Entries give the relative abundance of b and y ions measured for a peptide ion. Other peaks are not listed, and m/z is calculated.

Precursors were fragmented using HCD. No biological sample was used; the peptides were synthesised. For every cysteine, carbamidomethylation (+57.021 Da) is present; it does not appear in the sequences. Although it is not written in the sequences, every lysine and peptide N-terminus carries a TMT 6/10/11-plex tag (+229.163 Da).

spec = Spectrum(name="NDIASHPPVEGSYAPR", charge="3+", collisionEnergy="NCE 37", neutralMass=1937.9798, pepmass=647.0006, Mz=[175.119,272.172,343.209,344.213,434.230,459.240,482.756,488.248,506.272,536.775,572.324,580.817,593.304,605.304,643.361,650.326,717.365,730.393,779.368,834.415,867.452,878.437,975.489,1072.542], y=[70,70,40,60,110,450,20,310,40,999,290,20,50,20,500,350,20,929,480,10,230,250,819,430], annotation=["y1","y2","y3","b1","b6 2+","b2","b7 2+","y9 2+","y4","y10 2+","b3","b9 2+","y5","y11 2+","b4","y6","b12 2+","b5","y7","b14 2+","b6","y8","y9","y10"])

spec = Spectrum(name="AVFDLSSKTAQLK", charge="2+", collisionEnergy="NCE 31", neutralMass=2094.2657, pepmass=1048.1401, Mz=[301.207,376.276,400.276,489.360,547.344,617.418,662.371,688.456,717.458,775.455,789.503,803.964,848.506,860.506,862.487,898.040,1233.793,1320.825,1433.909,1696.005,1720.005], y=[310,999,360,320,180,150,629,100,669,190,150,210,210,300,170,230,120,180,410,140,150], annotation=["b1","y1","b2","y2","b3","y3","b4","y4","y9 2+","b5","y5","b11 2+","y11 2+","b12 2+","b6","y12 2+","y7","y8","y9","y11","b12"])

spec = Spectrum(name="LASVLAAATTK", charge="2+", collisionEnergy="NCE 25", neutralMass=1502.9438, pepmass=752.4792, Mz=[343.254,376.276,414.291,477.323,501.323,578.371,600.392,649.408,713.476,720.445,784.513,791.482,855.550,904.567,926.587,1003.635,1027.635,1090.667,1161.704], y=[639,519,589,370,410,709,889,809,999,799,909,979,490,679,410,140,160,260,280], annotation=["b1","y1","b2","y2","b3","y3","b4","y4","b5","y5","b6","y6","b7","y7","b8","y8","b9","y9","y10"])

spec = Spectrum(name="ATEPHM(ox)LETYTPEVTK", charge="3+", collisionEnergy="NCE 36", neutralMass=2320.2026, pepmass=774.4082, Mz=[301.207,376.276,383.208,401.747,402.255,452.271,456.726,477.323,513.268,531.298,576.392,577.789,628.350,705.434,709.845,765.409,802.487,903.535,912.445,1025.529,1066.598,1167.646,1296.688,1409.773], y=[40,190,749,80,70,10,679,340,210,500,240,280,180,120,30,240,999,240,30,10,90,100,40,30], annotation=["b1","y1","b5 2+","y5 2+","b2","y6 2+","b6 2+","y2","b7 2+","b3","y3","b8 2+","b4","y4","b10 2+","b5","y5","y6","b6","b7","y7","y8","y9","y10"])

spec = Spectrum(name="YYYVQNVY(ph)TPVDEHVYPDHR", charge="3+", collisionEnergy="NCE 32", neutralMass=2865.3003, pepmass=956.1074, Mz=[175.119,312.178,393.234,427.205,462.228,524.258,526.749,556.297,584.263,682.323,687.321,719.360,732.847,786.389,818.429,923.448,946.487,1040.966,1052.491,1060.530,1090.501,1159.599,1167.518,1172.032,1266.586,1278.072,1346.602,1363.639,1402.628,1464.687,1503.676,1699.797,1707.716,1814.824,1943.867], y=[140,999,70,10,60,250,40,120,50,140,260,230,50,120,260,90,190,90,90,180,60,100,70,40,20,60,20,150,50,40,50,20,20,10,10], annotation=["y1","y2","b1","y3","y7 2+","y4","y8 2+","b2","y9 2+","y11 2+","y5","b3","y12 2+","y6","b4","y7","b5","b14 2+","y8","b6","b15 2+","b7","y9","b16 2+","y10","b18 2+","b19 2+","y11","b8","y12","b9","b11","y13","b12","b13"])

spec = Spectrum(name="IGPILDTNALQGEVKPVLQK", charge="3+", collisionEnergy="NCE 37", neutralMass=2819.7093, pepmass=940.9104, Mz=[343.254,376.276,400.276,407.273,497.328,504.334,585.902,610.413,617.418,635.437,699.958,716.487,723.497,728.469,792.498,813.540,838.524,849.040,884.558,939.571,941.580,992.104,1004.596,1049.617,1053.122,1053.614,1102.656,1106.159,1124.651,1159.198,1162.701,1170.797,1211.228,1223.228,1237.735,1239.738,1269.866,1365.794,1422.815,1455.930,1551.858,1583.989,1650.926,1697.073,1768.110], y=[460,330,270,10,30,230,190,300,250,170,60,50,190,170,120,999,420,100,90,80,440,180,410,80,20,150,70,100,160,40,10,150,80,30,120,190,80,60,30,130,80,50,50,30,10], annotation=["b1","y1","b2","y5 2+","b3","y2","y6 2+","b4","y3","y7 2+","y8 2+","y4","b5","y9 2+","y10 2+","y5","b6","y11 2+","y12 2+","b7","y13 2+","y14 2+","b15 2+","y15 2+","b16 2+","b8","b17 2+","y16 2+","b9","b18 2+","y17 2+","y6","y18 2+","b19 2+","b10","y19 2+","y7","b11","b12","y9","b13","y10","b14","y11","y12"])

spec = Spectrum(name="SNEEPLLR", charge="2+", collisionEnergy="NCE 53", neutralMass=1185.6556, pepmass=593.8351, Mz=[175.119,288.203,317.202,401.287,431.245,498.340,560.288,627.382,689.330,786.383], y=[999,140,280,30,500,320,779,30,390,50], annotation=["y1","y2","b1","y3","b2","y4","b3","y5","b4","b5"])

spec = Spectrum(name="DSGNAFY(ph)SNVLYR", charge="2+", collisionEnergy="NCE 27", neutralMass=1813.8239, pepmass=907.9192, Mz=[175.119,338.182,345.197,432.229,451.266,489.251,550.335,603.294,674.331,751.410,821.399,994.439,1064.429,1141.508,1212.545,1265.504,1326.588,1364.572,1383.609,1470.641,1477.656,1640.719], y=[899,450,999,240,460,220,190,310,350,160,330,110,160,230,210,140,80,250,110,480,250,230], annotation=["y1","y2","b1","b2","y3","b3","y4","b4","b5","y6","b6","y7","b7","y8","y9","b9","y10","b10","y11","y12","b11","b12"])

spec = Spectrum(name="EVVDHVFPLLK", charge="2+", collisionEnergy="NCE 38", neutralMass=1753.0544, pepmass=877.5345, Mz=[359.213,376.276,405.221,454.756,458.281,489.360,528.290,557.350,602.444,672.377,699.497,809.435,846.565,908.504,945.633,1055.572,1082.692,1152.625,1197.719,1265.709,1296.788,1378.793,1395.856], y=[390,430,110,80,360,240,40,210,60,999,879,579,539,300,120,200,180,10,60,30,30,20,10], annotation=["b1","y1","b5 2+","b6 2+","b2","y2","b7 2+","b3","y3","b4","y4","b5","y5","b6","y6","b7","y7","b8","y8","b9","y9","b10","y10"])

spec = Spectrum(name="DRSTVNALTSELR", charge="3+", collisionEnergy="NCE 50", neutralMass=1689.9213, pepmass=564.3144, Mz=[175.119,251.153,288.203,294.669,345.197,394.727,395.227,417.246,451.748,452.248,487.267,501.298,504.278,543.809,594.333,605.325,689.378,718.409,788.446,789.446,902.489,903.489,973.526,1002.558,1190.638], y=[999,240,779,60,350,70,10,50,589,220,270,30,100,60,10,160,10,60,30,50,80,60,40,10,10], annotation=["y1","b2 2+","y2","b3 2+","b1","b5 2+","y7 2+","y3","b6 2+","y8 2+","b7 2+","b2","y4","b8 2+","b9 2+","y5","b4","y6","b5","y7","b6","y8","b7","y9","y11"])

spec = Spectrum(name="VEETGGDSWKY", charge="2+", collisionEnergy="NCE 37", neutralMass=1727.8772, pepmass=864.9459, Mz=[329.239,458.281,539.339,587.324,688.371,725.418,745.393,774.409,802.414,812.450,917.441,927.477,984.499,1004.473,1041.520,1142.568,1190.553,1271.611,1400.653], y=[949,969,769,739,310,250,170,160,150,769,999,90,80,290,200,150,120,100,140], annotation=["b1","b2","y2","b3","b4","y3","b5","b10 2+","b6","y4","b7","y5","y6","b8","y7","y8","b9","y9","y10"])

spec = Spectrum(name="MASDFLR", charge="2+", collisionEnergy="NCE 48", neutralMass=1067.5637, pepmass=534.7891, Mz=[175.119,288.203,361.211,432.248,435.271,519.280,550.298,634.307,637.330,708.367,781.375], y=[999,90,250,150,380,90,20,699,20,30,40], annotation=["y1","y2","b1","b2","y3","b3","y4","b4","y5","y6","b5"])

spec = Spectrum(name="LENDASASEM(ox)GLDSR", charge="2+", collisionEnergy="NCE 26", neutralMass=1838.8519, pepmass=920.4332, Mz=[175.119,262.151,343.254,377.178,472.297,547.283,586.340,694.319,701.367,772.404,823.361,859.436,910.393,930.473,981.431,1017.505,1068.463,1139.500,1146.548,1254.527,1293.583,1350.604,1368.570,1463.689,1497.612,1578.715,1665.748], y=[100,999,130,30,160,40,40,80,559,80,20,80,40,100,30,60,60,270,140,20,30,20,50,30,70,320,20], annotation=["y1","y2","b1","y3","b2","y5","b3","y6","b4","b5","y7","b6","y8","b7","y9","b8","y10","y11","b9","y12","b10","b11","y13","b12","y14","b13","b14"])